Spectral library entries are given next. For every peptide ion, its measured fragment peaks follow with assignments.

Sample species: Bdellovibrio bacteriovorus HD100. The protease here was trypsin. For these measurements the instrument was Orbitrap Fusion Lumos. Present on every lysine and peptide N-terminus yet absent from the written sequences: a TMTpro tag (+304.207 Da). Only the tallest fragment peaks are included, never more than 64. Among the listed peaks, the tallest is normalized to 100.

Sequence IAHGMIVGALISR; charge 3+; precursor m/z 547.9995
110.071	18	Imm-H
175.119	3	y(1)
217.136	1	?
226.811	1	?
226.826	5	?
228.133	2	internal-VGA
242.150	3	internal-GAL
245.124	2	y(2)-NH3
257.159	2	?
262.150	1	y(2)
299.703	7	?
313.701	34	b(3)++
328.214	6	?
330.692	4	?
341.218	3	internal-IVGA
341.711	3	?
342.211	100	b(4)++
390.303	3	a(1)
393.734	16	?
407.731	23	b(5)++
418.298	11	b(1)
421.745	4	?
450.275	7	?
451.319	3	?
464.273	6	b(6)++
488.321	3	y(4)
489.335	38	b(2)
513.311	5	?
522.357	2	?
542.320	2	b(8)++
559.355	4	y(5)
577.329	1	y(11)++
616.376	32	y(6)
626.394	3	b(3)
669.425	3	?
683.417	3	b(4)
715.445	31	y(7)
786.459	1	a(5)
814.455	2	b(5)
828.528	16	y(8)
959.570	6	y(9)
1016.590	17	y(10)
1153.656	2	y(11)
1224.688	1	y(12)
Assignment confidence: 99%

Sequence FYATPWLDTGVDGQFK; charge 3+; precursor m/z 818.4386
217.081	2	internal-DT
226.822	16	?
230.170	5	?
256.092	5	internal-DTG-H2O
256.144	13	internal-PW-CO
272.123	2	internal-GVD
274.102	3	internal-DTG
284.139	23	internal-PW
301.113	4	internal-DGQ
305.214	6	intact tag
312.154	3	?
354.721	3	?
373.170	6	internal-DTGV
385.213	15	?
388.287	3	?
394.218	6	?
397.222	6	internal-PWL
415.197	2	internal-WLD
419.742	2	?
424.286	4	a(1)
433.739	12	?
442.745	3	?
451.319	49	y(1)
452.282	16	b(1)
512.249	19	internal-PWLD
522.356	4	?
535.782	3	?
581.360	3	y(2)-NH3
585.320	2	?
586.321	3	?
595.284	3	?
598.387	48	y(2)
613.295	3	internal-PWLDT
615.345	19	b(2)
635.439	3	?
640.832	3	?
652.307	3	?
658.389	3	a(3)
686.382	41	b(3)
694.445	9	?
726.445	7	y(3)
743.400	11	?
759.434	7	a(4)
766.444	4	y(4)-NH3
769.419	29	b(4)-H2O
783.466	25	y(4)
787.429	100	b(4)
807.531	3	?
880.480	2	y(5)-H2O
881.468	4	y(5)-NH3
898.492	30	y(5)
906.558	1	?
937.608	2	?
997.558	5	y(6)
1036.573	1	y(7)-H2O
1042.566	7	a(6)
1054.582	8	y(7)
1070.561	17	b(6)
1114.649	1	?
1155.630	5	y(8)
1183.645	4	b(7)
1252.650	2	y(9)-H2O
1270.652	4	y(9)
1298.665	4	b(8)
Assignment confidence: 99%

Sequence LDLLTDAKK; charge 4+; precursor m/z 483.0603
201.123	3	?
201.651	2	?
202.342	2	?
217.082	6	internal-TD
226.814	24	?
226.830	22	?
230.170	7	?
233.181	3	?
235.081	2	?
266.917	2	?
305.213	13	intact tag
313.712	2	?
338.482	2	?
349.942	2	?
350.154	2	?
355.237	2	?
388.288	11	?
390.302	3	a(1)
418.298	7	b(1)
442.315	19	y(2)++
451.319	33	y(1)
461.306	5	?
477.329	5	?
477.833	34	y(3)++
532.322	6	?
533.324	100	b(2)
534.847	4	?
535.347	37	y(4)++
576.865	4	y(5)-H2O++
585.870	49	y(5)++
590.862	6	?
602.854	2	?
618.413	8	a(3)
622.417	3	?
633.406	4	y(6)-H2O++
642.414	4	y(6)++
645.408	3	?
646.408	85	b(3)
720.419	5	internal-TDAK
724.482	2	?
731.500	3	a(4)
745.247	3	?
759.492	14	b(4)
793.524	4	?
794.517	3	?
795.523	3	?
797.536	5	?
908.551	5	?
911.554	2	?
912.561	3	?
1006.119	2	?
1009.600	6	?
1011.595	4	?
1012.601	5	?
1013.613	5	?
1015.611	6	?
1038.826	3	?
1155.826	3	?
1651.215	3	?
Assignment confidence: 99%

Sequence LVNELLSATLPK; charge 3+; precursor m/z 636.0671
201.123	2	internal-LS
226.815	6	?
226.831	3	?
230.170	1	?
242.113	8	internal-SAT-H2O
244.092	3	internal-NE
260.124	2	internal-SAT
274.689	10	y(2)++
296.196	3	?
305.214	4	intact tag
316.210	2	?
355.197	3	?
366.733	1	?
372.215	4	?
380.729	22	?
388.287	3	?
405.754	1	?
414.269	2	?
414.765	1	?
418.298	9	b(1)
437.271	14	?
451.319	13	y(1)
493.813	5	?
517.366	13	b(2)
528.324	3	?
537.328	5	?
547.368	2	?
548.372	100	y(2)
605.862	1	?
623.874	1	?
631.409	17	b(3)
661.457	4	y(3)
732.457	3	a(4)
759.448	1	?
760.451	68	b(4)
762.502	4	y(4)
845.540	3	a(5)
872.536	1	?
873.534	41	b(5)
920.573	2	y(6)
986.617	10	b(6)
1055.647	1	b(7)-H2O
1073.651	2	b(7)
1227.724	3	b(9)-H2O
Assignment confidence: 99%

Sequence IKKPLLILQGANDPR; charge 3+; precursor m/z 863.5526
226.815	16	?
226.831	8	?
230.170	4	?
232.177	1	?
233.181	2	?
254.161	2	y(2)-H2O
255.145	3	y(2)-NH3
272.171	100	y(2)
305.214	6	intact tag
322.186	2	?
323.225	5	?
376.289	3	?
388.288	2	?
390.302	1	a(1)
404.283	9	?
418.298	4	b(1)
425.807	1	b(2)++
442.272	2	?
451.320	4	?
542.792	3	?
627.957	3	?
641.956	8	b(3)++
693.446	2	?
722.383	2	?
724.790	1	?
733.026	2	?
745.525	2	?
747.522	3	?
803.563	9	b(6)++
860.107	8	b(7)++
916.651	5	b(8)++
925.162	2	?
980.680	4	b(9)++
983.520	2	y(9)
1009.696	2	?
1035.708	2	b(11)-H2O++
1045.213	3	?
1123.769	2	?
1128.776	1	?
1150.730	1	b(13)-NH3++
1151.228	3	b(13)-NH3++ isotope
1155.911	2	?
1159.241	14	b(13)++
1159.743	28	b(13)++ isotope
1180.254	1	?
1180.747	2	?
1214.256	3	?
1214.764	8	?
1306.745	3	y(12)
1307.749	3	y(12) isotope
1322.603	4	?
1323.607	11	?
1565.755	4	?
1566.034	4	?
1567.751	2	?
1568.753	2	?
1569.768	2	?
1570.028	1	?
1571.766	4	?
2156.349	2	?
2159.338	4	?
2162.361	5	?
2342.330	1	?
2437.255	1	?
Assignment confidence: 99%

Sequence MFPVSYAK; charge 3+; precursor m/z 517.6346
136.075	24	Imm-Y
207.112	2	?
223.107	12	internal-SY-CO
226.817	5	?
230.170	3	?
251.102	3	internal-SY
266.150	7	internal-PVS-H2O
276.163	1	?
284.160	2	internal-PVS
305.214	4	intact tag
311.682	2	?
323.224	2	?
340.191	2	?
340.691	5	?
388.288	1	?
404.282	3	?
408.260	5	a(1)
418.299	1	?
435.254	2	?
436.254	37	b(1)
450.317	1	?
451.319	36	y(1)
521.354	2	?
522.356	40	y(2)
555.327	10	a(2)
582.319	4	?
583.322	100	b(2)
679.376	4	?
685.420	9	y(3)
751.447	5	a(4)
754.441	1	y(4)-H2O
772.451	15	y(4)
779.443	9	b(4)
785.482	2	?
792.464	1	?
848.464	13	b(5)-H2O
866.475	7	b(5)
871.518	1	y(5)
Assignment confidence: 99%